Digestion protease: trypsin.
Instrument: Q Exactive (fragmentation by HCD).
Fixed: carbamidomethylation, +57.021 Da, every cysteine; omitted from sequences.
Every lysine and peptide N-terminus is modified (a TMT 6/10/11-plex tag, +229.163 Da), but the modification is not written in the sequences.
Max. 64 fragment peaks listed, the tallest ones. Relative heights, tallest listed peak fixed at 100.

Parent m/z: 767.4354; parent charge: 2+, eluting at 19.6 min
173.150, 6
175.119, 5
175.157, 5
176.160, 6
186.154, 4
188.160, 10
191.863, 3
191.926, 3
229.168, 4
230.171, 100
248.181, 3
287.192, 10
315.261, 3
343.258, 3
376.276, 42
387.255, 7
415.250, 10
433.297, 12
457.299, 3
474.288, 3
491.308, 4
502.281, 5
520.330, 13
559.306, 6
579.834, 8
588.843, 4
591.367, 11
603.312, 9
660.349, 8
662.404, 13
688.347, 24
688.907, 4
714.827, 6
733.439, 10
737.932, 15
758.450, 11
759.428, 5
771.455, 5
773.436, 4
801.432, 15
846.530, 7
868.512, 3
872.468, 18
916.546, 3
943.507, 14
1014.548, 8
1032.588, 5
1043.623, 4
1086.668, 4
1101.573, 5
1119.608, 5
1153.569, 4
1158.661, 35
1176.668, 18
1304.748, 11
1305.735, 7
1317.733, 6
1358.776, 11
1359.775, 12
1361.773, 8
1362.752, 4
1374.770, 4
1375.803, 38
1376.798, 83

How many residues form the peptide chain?
The peptide is 12 residues long.

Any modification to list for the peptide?
No.

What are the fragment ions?
intact tag (230.171), b1 (287.192), y1 (376.276), a2 (387.255), b2 (415.250), y2 (433.297), a3 (474.288), b3 (502.281), y3 (520.330), b4 (559.306), y4 (591.367), a5 (660.349), y5 (662.404), b5 (688.347), y6 (733.439), a6 (773.436), b6 (801.432), y7 (846.530), b7 (872.468), b8 (943.507), b9 (1014.548), y9 (1032.588), b10 (1101.573)

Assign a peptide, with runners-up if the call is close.
1. GQSGELAAASGK: very high, 99%

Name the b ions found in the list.
b1, b2, b3, b4, b5, b6, b7, b8, b9 and b10.